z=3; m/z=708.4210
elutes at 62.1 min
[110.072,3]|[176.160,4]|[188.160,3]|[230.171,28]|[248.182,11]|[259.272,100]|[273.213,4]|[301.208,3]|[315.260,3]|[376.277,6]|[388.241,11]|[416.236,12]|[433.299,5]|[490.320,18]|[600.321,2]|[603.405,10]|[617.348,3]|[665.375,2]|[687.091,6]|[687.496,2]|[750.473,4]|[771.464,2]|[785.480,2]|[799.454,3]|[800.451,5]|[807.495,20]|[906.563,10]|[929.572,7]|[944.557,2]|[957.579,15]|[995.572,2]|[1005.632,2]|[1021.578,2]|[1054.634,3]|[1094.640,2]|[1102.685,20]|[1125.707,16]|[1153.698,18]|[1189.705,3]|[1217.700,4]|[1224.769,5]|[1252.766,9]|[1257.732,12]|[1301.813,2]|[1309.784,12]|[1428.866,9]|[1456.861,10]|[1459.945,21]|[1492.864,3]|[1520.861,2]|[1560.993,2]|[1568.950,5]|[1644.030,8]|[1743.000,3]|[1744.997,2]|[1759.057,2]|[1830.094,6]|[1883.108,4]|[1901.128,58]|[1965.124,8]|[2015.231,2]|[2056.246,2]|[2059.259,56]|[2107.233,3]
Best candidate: [TMT6plex]-AN[Deamidated]M[Oxidation]TK[TMT6plex]PVVGFIGGK[TMT6plex]
Confidence: near certain
PTMs: a TMT 6/10/11-plex tag on the N-terminus, deamidation on N2, oxidation on M3, a TMT 6/10/11-plex tag on K5 and a TMT 6/10/11-plex tag on K14
Elemental formula: C88[13C]12H166N19[15N]3O25S
Error: -0.8 ppm
Share of listed intensity explained: 44%
Cleavages seen: 13 of 13
Precursor neutral mass: 2122.241 Da
Order taken from the database: none
Peak annotations: 230.171 = whole tag, 273.213 = a1, 301.208 = b1, 376.277 = y1, 388.241 = a2, 416.236 = b2, 433.299 = y2, 490.320 = y3, 600.321 = b4-CH4SO, 603.405 = y4, 687.091 = p-CH4SO^3+, 750.473 = y5, 807.495 = y6, 906.563 = y7, 957.579 = b5-CH4SO, 1005.632 = y8, 1021.578 = b5, 1054.634 = b6-CH4SO, 1102.685 = y9, 1153.698 = b7-CH4SO, 1189.705 = a7, 1217.700 = b7, 1252.766 = b8-CH4SO, 1309.784 = b9-CH4SO, 1456.861 = b10-CH4SO, 1459.945 = y10, 1492.864 = a10, 1520.861 = b10, 1560.993 = y11, 1644.030 = y12-CH4SO, 1759.057 = y13-CH4SO

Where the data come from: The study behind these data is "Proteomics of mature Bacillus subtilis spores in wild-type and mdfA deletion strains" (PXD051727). Organism of origin: Bacillus subtilis PY79. The sample: strain: PY79; material: mature spores; extract: high pH reversed-phase peptide fraction; fraction: 7. Cleavage enzyme: trypsin. The mass spectrometer was Orbitrap Fusion.